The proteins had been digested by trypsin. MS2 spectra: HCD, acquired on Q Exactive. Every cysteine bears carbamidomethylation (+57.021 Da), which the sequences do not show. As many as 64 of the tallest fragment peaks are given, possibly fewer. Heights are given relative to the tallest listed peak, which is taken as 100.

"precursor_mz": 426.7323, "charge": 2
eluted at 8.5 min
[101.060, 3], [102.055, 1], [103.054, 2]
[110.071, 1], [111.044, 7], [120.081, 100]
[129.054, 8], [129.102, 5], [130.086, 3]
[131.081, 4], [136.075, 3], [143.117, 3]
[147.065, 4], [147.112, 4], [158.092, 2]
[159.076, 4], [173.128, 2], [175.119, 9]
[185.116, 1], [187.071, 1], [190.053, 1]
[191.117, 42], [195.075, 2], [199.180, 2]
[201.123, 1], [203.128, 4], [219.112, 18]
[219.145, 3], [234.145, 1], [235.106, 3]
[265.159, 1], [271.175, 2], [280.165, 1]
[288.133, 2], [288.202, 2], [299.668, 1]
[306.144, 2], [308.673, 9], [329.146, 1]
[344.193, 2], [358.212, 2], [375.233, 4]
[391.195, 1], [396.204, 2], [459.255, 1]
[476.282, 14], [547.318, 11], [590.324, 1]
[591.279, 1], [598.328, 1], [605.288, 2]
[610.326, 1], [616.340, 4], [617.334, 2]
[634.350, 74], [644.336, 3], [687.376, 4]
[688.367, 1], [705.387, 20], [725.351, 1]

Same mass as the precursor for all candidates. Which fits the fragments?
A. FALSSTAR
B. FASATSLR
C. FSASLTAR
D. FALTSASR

B, FASATSLR. Number of matched b and y ions: 4 for A, 9 for B, 5 for C and 4 for D.

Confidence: firm, 99%
Annotated peaks:
mz,ion
120.08,imm. F
634.35,y_6
191.12,a_2
705.39,y_7
219.11,b_2
476.28,y_4
547.32,y_5
308.67,y_6-H2O^2
175.12,y_1
687.38,y_7-H2O
159.08,int AS
616.34,y_6-H2O
375.23,y_3
131.08,int AS-CO
288.13,b_3-H2O
306.14,b_3
344.19,y_7-H2O^2
173.13,int SL-CO
271.18,y_2-NH3
358.21,y_3-NH3
158.09,y_1-NH3
288.20,y_2
201.12,int SL
688.37,y_7-NH3
459.26,y_4-NH3
265.16,y_5-H2O^2